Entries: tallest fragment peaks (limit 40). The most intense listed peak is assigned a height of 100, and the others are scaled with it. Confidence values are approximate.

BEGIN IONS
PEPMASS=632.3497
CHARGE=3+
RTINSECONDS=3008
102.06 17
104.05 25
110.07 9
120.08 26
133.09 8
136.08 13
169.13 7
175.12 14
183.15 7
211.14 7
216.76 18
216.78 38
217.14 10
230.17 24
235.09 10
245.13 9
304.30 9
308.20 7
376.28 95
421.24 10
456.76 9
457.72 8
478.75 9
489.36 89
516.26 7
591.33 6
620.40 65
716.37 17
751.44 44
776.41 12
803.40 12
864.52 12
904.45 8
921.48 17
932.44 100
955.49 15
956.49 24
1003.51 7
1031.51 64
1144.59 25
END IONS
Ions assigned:
* 376.28 = y1
* 489.36 = y2
* 620.40 = y3
* 751.44 = y4
* 864.52 = y5
* 716.37 = b4
* 803.40 = b5
* 932.44 = b6
* 1031.51 = b7
* 1144.59 = b8
* 904.45 = a6
* 217.14 = LM-CO internal
* 245.13 = LM internal
* 102.06 = immonium E
* 104.05 = immonium M
* 230.17 = whole tag
Candidate: (tmt)-IEEDSEVLMMIK(tmt) [secure]
Molecular formula: C77[13C]8H145N15[15N]2O26S2; Precursor error: +4.0 ppm; Intensity explained: 67%; From protein: Protein CutA (Cuta, Q6MGD0); Protein's organism: Rattus norvegicus; Neutral mass: 1894.027 Da; Order taken from the database: I1-D4

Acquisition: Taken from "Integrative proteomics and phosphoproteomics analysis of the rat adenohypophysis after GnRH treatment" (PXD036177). Taxon: Rattus norvegicus. Experimental condition: material: adenohypophysis; multiplexed conditions: negative control and GnRH (gonadorelin) treated. Proteolysis: trypsin. Fragmentation by HCD; spectra measured on Q Exactive HF.